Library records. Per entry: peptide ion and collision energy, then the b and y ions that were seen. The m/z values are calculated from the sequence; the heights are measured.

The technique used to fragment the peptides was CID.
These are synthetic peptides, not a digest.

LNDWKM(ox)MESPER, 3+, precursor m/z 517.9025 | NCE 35
(175.119,20) y1
(201.111,30) y3^2
(228.134,110) b2
(244.627,20) y4^2
(343.161,60) b3
(374.668,20) y6^2
(401.214,160) y3
(402.689,40) b6^2
(448.186,20) y7^2
(468.209,40) b7^2
(488.246,410) y4
(512.234,170) y8^2
(529.241,30) b4
(532.731,90) b8^2
(576.247,70) b9^2
(605.273,280) y9^2
(617.289,100) y5
(657.336,20) b5
(662.787,999) y10^2
(719.808,370) y11^2
(748.329,40) y6
(804.371,10) b6
(895.365,10) y7

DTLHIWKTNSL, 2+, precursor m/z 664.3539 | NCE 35
(219.134,20) y2
(333.177,20) y3
(431.245,40) y7^2
(434.225,40) y4
(467.225,440) b4
(498.269,30) b8^2
(499.775,639) y8^2
(555.291,110) b9^2
(556.317,120) y9^2
(562.320,280) y5
(580.309,629) b5
(598.807,140) b10^2
(606.840,230) y10^2
(748.399,999) y6
(766.388,310) b6
(861.483,549) y7
(894.483,110) b7
(995.531,50) b8
(998.542,150) y8
(1109.574,40) b9
(1111.626,20) y9

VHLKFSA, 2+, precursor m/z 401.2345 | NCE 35
(177.087,30) y2
(237.135,699) b2
(313.195,10) b5^2
(324.155,120) y3
(350.219,130) b3
(351.700,999) y6^2
(356.711,140) b6^2
(452.250,110) y4
(478.314,20) b4
(565.334,979) y5
(625.382,30) b5
(702.393,30) y6
(712.414,20) b6